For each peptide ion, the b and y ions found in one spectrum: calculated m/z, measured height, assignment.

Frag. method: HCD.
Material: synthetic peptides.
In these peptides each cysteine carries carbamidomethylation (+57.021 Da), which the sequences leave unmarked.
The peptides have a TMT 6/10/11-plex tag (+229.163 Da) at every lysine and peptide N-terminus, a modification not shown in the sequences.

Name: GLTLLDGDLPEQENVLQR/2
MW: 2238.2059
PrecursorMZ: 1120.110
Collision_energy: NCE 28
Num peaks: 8
614.407 166 b4
727.492 166 b5
842.518 999 b6
1014.567 666 b8
1112.569 500 y9
1127.651 333 b9
1225.654 666 y10
1397.702 500 y12

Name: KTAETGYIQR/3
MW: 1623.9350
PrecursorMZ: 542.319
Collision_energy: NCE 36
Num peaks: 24
175.119 410 y1
294.218 100 b1++
303.178 50 y2
344.742 100 b2++
380.260 100 b3++
416.262 30 y3
444.781 230 b4++
495.305 100 b5++
523.816 809 b6++
579.325 40 y4
587.428 30 b1
605.348 999 b7++
636.346 140 y5
661.890 290 b8++
725.919 190 b9++
737.394 240 y6
866.437 120 y7
888.555 30 b4
937.474 120 y8
989.603 10 b5
1038.521 190 y9
1046.625 50 b6
1209.688 60 b7
1322.772 10 b8

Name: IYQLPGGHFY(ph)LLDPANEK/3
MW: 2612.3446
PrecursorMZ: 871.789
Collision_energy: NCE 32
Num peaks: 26
343.254 100 b1
376.276 150 y1
394.229 60 y5++
505.318 60 y2
506.318 60 b2
548.311 310 b8++
619.361 100 y3
621.845 170 b9++
634.376 150 b3
690.398 60 y4
743.360 440 b10++
747.460 260 b4
787.451 999 y5
799.902 220 b11++
828.405 20 y11++
856.444 90 b12++
901.534 30 b6
902.478 250 y6
913.958 240 b13++
933.953 40 y14++
958.556 120 b7
1015.562 120 y7
1095.615 50 b8
1128.646 50 y8
1371.676 30 y9
1518.744 10 y10

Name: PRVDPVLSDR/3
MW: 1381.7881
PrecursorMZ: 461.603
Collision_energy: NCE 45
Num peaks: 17
175.119 999 y1
242.166 859 b2++
290.146 60 y2
291.700 70 b3++
349.213 959 b4++
377.178 130 y3
397.740 110 b5++
447.274 50 b6++
483.324 40 b2
490.262 220 y4
582.393 40 b3
589.330 90 y5
686.383 500 y6
697.419 90 b4
794.472 20 b5
801.410 10 y7
893.541 20 b6

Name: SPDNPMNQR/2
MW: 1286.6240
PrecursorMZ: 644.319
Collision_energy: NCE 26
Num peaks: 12
175.119 120 y1
303.178 20 y2
317.202 470 b1
417.220 20 y3
486.222 50 y8++
529.282 999 b3
643.325 260 b4
759.357 969 y6
871.418 120 b6
971.436 470 y8
985.461 80 b7
1113.520 100 b8

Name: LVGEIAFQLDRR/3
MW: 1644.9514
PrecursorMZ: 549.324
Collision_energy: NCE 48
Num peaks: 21
166.114 629 y2++
175.119 869 y1
223.627 10 y3++
280.169 20 y4++
331.220 190 y2
343.254 569 b1
344.198 40 y5++
417.733 20 y6++
442.323 290 b2
446.247 10 y3
453.251 40 y7++
499.344 450 b3
509.793 30 y8++
559.331 20 y4
574.315 10 y9++
602.825 20 y10++
628.387 999 b4
652.359 40 y11++
741.471 170 b5
812.508 90 b6
1147.622 10 y9

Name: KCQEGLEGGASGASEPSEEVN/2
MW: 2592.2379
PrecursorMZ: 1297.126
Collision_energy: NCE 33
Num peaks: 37
133.061 60 y1
232.129 50 y2
361.172 20 y3
490.214 20 y4
577.246 10 y5
587.428 150 b1
674.299 799 y6
744.898 150 b10++
747.459 40 b2
788.414 120 b11++
803.342 50 y7
816.924 170 b12++
852.443 340 b13++
875.517 80 b3
890.374 30 y8
895.959 280 b14++
960.480 999 b15++
1004.560 180 b4
1009.007 110 b16++
1018.432 30 y10
1052.523 130 b17++
1061.581 60 b5
1105.464 30 y11
1117.044 250 b18++
1174.665 150 b6
1181.565 609 b19++
1231.099 320 b20++
1290.544 20 y14
1303.708 260 b7
1360.729 60 b8
1417.751 60 b9
1488.788 110 b10
1575.820 40 b11
1632.842 30 b12
1703.879 60 b13
1790.911 30 b14
1919.953 100 b15

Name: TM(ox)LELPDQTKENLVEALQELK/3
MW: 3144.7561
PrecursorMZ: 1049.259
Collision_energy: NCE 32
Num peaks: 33
331.218 333 b1
376.276 916 y1
478.253 166 b2
489.360 666 y2
591.337 83 b3
618.402 416 y3
720.380 416 b4
746.461 500 y4
816.458 166 b10++
833.464 500 b5
859.545 416 y5
880.979 166 b11++
930.582 583 y6
936.564 166 y12++
938.000 333 b12++
987.088 166 y13++
994.542 333 b13++
1045.544 250 b7
1051.117 833 y14++
1059.625 666 y7
1108.598 333 b15++
1144.116 250 b16++
1157.157 999 y16++
1158.693 416 y8
1200.658 166 b17++
1213.699 416 y17++
1264.688 83 b18++
1271.777 166 y9
1278.220 166 y18++
1329.209 83 b19++
1334.762 166 y19++
1385.820 333 y10
1514.863 166 y11